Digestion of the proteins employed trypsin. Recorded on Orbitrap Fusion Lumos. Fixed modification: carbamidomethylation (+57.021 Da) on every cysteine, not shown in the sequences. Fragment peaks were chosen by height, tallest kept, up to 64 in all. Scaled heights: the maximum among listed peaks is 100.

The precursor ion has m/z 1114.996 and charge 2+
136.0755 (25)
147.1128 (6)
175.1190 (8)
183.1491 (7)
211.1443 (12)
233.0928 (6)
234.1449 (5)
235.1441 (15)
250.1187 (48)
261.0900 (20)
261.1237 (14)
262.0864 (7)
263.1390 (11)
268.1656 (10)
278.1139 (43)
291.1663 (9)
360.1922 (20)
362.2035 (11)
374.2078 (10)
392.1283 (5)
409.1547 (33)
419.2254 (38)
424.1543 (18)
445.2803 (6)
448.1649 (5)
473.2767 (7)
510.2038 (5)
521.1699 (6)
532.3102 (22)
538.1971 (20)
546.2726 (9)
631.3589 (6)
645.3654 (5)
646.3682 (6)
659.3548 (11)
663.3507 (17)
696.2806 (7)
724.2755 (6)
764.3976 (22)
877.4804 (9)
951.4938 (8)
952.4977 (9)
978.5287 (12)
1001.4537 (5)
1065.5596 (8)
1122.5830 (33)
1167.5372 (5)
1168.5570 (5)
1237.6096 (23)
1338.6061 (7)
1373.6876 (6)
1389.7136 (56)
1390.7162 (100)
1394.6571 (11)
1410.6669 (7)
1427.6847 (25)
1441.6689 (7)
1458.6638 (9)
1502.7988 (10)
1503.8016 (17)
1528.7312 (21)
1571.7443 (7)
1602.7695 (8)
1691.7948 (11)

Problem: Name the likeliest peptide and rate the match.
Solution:
#1 NYMEYTW(+3.99)DGSTLTMLGAGSK (probable, 90%)

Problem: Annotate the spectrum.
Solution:
147.1128 y(1)
234.1449 y(2)
291.1663 y(3)
362.2035 y(4)
419.2254 y(5)
532.3102 y(6)
663.3507 y(7)
764.3976 y(8)
877.4804 y(9)
978.5287 y(10)
1065.5596 y(11)
1122.5830 y(12)
1237.6096 y(13)
1427.6847 y(14)
1528.7312 y(15)
1691.7948 y(16)
278.1139 b(2)
409.1547 b(3)
538.1971 b(4)
1410.6669 y(14)-NH3
261.0900 b(2)-NH3
392.1283 b(3)-NH3
521.1699 b(4)-NH3
250.1187 a(2)
510.2038 a(4)
424.1543 internal YME
136.0755 immonium Y

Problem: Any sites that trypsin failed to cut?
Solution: It has none.

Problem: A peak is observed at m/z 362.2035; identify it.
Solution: The annotation at m/z 362.2035 is y(4), which stands for the last 4 residues (AGSK), charge 1+.

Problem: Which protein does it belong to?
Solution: Uncharacterized protein (CTI18_04975, A0A2G8IB51), residues 141 to 160 (shared; other genes: 1).